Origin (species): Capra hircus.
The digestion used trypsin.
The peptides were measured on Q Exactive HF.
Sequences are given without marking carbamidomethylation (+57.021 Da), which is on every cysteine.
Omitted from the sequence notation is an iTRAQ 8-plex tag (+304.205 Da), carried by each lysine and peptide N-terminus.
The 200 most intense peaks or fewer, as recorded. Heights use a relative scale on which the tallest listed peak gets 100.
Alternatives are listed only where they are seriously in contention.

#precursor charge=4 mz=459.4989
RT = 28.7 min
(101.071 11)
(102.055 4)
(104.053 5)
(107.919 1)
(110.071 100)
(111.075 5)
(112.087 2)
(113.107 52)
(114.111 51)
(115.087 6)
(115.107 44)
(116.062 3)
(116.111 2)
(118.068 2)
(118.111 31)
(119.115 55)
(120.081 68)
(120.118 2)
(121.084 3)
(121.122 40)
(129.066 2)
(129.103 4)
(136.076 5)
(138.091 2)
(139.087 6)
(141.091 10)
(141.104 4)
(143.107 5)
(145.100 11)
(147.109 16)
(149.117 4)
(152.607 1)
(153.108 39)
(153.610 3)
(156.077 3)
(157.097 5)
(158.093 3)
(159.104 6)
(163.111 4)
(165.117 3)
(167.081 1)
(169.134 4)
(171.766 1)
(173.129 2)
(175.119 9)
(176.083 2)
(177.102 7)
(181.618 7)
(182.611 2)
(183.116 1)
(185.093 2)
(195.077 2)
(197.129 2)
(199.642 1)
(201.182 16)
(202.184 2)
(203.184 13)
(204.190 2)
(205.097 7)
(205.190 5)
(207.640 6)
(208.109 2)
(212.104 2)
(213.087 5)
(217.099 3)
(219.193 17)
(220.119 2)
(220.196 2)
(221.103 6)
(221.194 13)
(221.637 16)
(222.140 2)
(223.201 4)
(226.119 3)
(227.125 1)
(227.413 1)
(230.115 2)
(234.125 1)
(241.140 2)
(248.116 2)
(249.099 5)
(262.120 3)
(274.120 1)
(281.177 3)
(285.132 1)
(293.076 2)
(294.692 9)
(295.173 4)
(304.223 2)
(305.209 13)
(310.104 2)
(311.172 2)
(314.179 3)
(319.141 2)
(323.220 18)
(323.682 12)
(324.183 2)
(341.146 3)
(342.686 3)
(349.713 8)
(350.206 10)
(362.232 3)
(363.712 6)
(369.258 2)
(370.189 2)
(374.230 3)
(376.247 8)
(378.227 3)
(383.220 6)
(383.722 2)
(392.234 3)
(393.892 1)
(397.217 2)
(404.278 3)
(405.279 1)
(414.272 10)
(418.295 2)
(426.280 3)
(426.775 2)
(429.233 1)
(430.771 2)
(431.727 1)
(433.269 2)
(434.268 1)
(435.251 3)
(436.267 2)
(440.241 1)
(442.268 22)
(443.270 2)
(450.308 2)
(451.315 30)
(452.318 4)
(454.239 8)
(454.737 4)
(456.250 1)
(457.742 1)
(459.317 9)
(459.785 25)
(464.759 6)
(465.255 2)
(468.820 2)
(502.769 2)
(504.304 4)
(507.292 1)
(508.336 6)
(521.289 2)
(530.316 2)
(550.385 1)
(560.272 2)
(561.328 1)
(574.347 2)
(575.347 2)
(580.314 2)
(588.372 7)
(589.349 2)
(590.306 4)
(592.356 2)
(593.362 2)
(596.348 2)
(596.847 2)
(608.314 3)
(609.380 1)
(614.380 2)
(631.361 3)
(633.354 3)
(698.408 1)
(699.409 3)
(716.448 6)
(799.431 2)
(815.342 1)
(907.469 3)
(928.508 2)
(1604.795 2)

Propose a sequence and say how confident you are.
HFGFNPDQHK
Reliability: almost certain
Other possibilities: none close

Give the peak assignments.
y1 at 451.315 | y2 at 588.372 | y2²⁺ at 294.692 | y5 at 928.508 | y5²⁺ at 464.759 | b1 at 442.268 | b1²⁺ at 221.637 | b2 at 589.349 | b2²⁺ at 295.173 | b3²⁺ at 323.682 | b4²⁺ at 397.217 | b5 at 907.469 | b5²⁺ at 454.239 | b6²⁺ at 502.769 | b7²⁺ at 560.272 | y3-NH3 at 699.409 | y3-NH3²⁺ at 350.206 | y5-NH3²⁺ at 456.250 | a1 at 414.272 | GFN internal at 319.141 | PDQ internal at 341.146 | immonium Q at 101.071 | immonium H at 110.071 | intact tag at 305.209 | tag reporter at 113.107 | tag reporter at 114.111 | tag reporter at 115.107 | tag reporter at 116.111 | tag reporter at 118.111 | tag reporter at 119.115 | tag reporter at 120.118 | tag reporter at 121.122 | immonium H iso1 at 111.075 | b1²⁺ iso1 at 222.140 | b3²⁺ iso1 at 324.183 | b1 iso1 at 443.270 | y1 iso1 at 452.318 | b5²⁺ iso1 at 454.737